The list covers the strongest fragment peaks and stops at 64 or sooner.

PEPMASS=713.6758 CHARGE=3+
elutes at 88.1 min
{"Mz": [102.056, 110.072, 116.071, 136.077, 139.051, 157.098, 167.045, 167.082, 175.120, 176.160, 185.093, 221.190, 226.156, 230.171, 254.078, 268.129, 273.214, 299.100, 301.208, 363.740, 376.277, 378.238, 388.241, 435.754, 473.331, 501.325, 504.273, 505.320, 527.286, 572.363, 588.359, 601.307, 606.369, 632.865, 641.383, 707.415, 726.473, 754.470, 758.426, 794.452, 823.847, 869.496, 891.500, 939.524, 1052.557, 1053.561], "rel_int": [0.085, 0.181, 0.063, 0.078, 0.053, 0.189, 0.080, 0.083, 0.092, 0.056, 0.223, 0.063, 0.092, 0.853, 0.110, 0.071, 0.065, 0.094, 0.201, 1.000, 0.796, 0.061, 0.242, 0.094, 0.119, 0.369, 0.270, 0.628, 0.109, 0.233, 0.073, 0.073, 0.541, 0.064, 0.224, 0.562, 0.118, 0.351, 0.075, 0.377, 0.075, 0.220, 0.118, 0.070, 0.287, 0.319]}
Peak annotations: y1 (376.28), y2 (505.32), y3 (606.37), y4 (707.42), y5 (794.45), y6 (891.50), b1 (301.21), b2 (388.24), b3 (501.33), b4 (572.36), y3-18 (588.36), b5-98 (641.38), b6-98 (754.47), b7-98 (869.50), a1 (273.21), a3 (473.33), PS-28 internal (157.10), PS-18 internal (167.08), PS internal (185.09), E immonium (102.06), whole tag (230.17)
Rank 1: (tmt)-ASLAS(ph)LDS(ph)NPSTTEK(tmt) (99%)
Mods: a TMT 6/10/11-plex tag on the N-terminus, phosphorylation on S5, phosphorylation on S8 and a TMT 6/10/11-plex tag on K15; Elemental formula: C78[13C]8H147N19[15N]2O37P2; Bonds covered: 10 of 14; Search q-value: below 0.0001; Protein: Dedicator of cytokinesis protein 10 (Dock10, Q8BZN6); Organism: Mus musculus; Order taken from the database: S5-N9

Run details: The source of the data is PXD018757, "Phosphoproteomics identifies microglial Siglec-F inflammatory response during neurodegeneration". Sample species: Mus musculus. Experimental condition: method: TMT labelled, phosphopeptide enrichment, LC-MS/MS. Digestion was done with trypsin. The method of fragmentation was HCD.